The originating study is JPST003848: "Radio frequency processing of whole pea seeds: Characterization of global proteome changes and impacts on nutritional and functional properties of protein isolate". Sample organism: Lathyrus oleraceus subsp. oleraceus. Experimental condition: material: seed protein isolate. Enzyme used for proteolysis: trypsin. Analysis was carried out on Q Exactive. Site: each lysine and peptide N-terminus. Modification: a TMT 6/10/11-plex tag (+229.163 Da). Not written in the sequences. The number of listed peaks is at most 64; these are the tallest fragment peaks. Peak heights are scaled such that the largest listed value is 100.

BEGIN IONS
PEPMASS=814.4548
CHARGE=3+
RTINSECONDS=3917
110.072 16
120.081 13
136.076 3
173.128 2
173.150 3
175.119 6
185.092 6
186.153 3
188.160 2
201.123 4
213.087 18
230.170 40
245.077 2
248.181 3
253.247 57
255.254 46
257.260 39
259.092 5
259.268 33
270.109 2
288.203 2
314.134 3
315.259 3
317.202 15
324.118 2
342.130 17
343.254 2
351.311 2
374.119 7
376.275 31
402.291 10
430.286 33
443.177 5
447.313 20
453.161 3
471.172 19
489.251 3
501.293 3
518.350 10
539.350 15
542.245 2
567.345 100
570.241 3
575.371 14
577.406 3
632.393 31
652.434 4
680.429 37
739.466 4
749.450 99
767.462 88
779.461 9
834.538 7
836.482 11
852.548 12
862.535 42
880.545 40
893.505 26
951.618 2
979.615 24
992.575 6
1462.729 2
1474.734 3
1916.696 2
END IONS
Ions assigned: 376.275 = y1 +K, 447.313 = y2 +A, 518.350 = y3 +A, 575.371 = y4 +G, 632.393 = y5 +G, 779.461 = y6 +F, 836.482 = y7 +G, 893.505 = y8 +G, 992.575 = y9 +V, 1462.729 = y13, 317.202 = b1 +S, 430.286 = b2 +I, 567.345 = b3 +H, 680.429 = b4 +I, 767.462 = b5 +S, 880.545 = b6 +L, 979.615 = b7 +V, 749.450 = b5-18, 862.535 = b6-18, 402.291 = a2, 539.350 = a3, 652.434 = a4, 739.466 = a5, 852.548 = a6, 951.618 = a7, 173.128 = int IS-28, 185.092 = int PD-28, 201.123 = int IS, 213.087 = int PD, 245.077 = int DE, 259.092 = int EE, 324.118 = int PDE-18, 342.130 = int PDE, 374.119 = int DEE, 471.172 = int PDEE, 570.241 = int PDEEV, 110.072 = imm(H), 120.081 = imm(F), 230.170 = whole tag
Shortlist:
1. SIHISLVPDEEVGGFGGAAK (very strong, 99%)
Chemical formula: C104[13C]8H179N25[15N]2O33; Calculated monoisotopic mass: 2440.3368 Da; Error: +2.4 ppm; Matched intensity: 78%; Backbone bonds with an ion: 16 of 19; Species: Pisum sativum; Precursor neutral mass: 2440.343 Da